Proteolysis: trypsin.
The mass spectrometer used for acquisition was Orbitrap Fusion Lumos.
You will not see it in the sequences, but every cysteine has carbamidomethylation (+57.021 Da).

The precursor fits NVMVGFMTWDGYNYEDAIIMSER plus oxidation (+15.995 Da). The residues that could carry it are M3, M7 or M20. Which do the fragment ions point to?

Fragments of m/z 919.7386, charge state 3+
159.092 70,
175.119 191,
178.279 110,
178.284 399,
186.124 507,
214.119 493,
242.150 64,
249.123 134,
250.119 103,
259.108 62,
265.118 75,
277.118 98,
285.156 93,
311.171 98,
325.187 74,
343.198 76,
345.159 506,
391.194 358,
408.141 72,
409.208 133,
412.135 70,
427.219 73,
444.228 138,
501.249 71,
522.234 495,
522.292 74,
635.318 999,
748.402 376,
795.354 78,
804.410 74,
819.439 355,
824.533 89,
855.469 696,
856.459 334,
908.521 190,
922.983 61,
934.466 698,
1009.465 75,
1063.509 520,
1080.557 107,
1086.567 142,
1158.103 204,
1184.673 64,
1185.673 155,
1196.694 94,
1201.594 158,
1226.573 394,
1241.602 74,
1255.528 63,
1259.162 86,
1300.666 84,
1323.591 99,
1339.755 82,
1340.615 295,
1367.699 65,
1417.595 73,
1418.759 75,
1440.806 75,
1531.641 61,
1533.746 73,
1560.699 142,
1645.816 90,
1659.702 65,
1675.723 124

It sits on M7: NVMVGFM(+15.99)TWDGYNYEDAIIMSER. The observation of b3 at 345.159, b4 at 444.228 and b5 at 501.249 is consistent with M7 and inconsistent with M3. y5 at 635.318, y8 at 934.466 and y9 at 1063.509 will fit M7 but will not fit M20.

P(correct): 0.99
Annotated peaks:
| m/z | ion |
|---|---|
| 159.092 | W immonium |
| 175.119 | y1 |
| 186.124 | a2 |
| 214.119 | b2 |
| 345.159 | b3 |
| 391.194 | y3 |
| 408.141 | int. YED |
| 444.228 | b4 |
| 501.249 | b5 |
| 522.234 | y4 |
| 635.318 | y5 |
| 748.402 | y6 |
| 795.354 | b7 |
| 819.439 | y7 |
| 934.466 | y8 |
| 1063.509 | y9 |
| 1226.573 | y10 |
| 1323.591 | y11-NH3 |
| 1340.615 | y11 |
| 1417.595 | b12 |
| 1531.641 | b13 |
| 1560.699 | y13 |
| 1675.723 | y14 |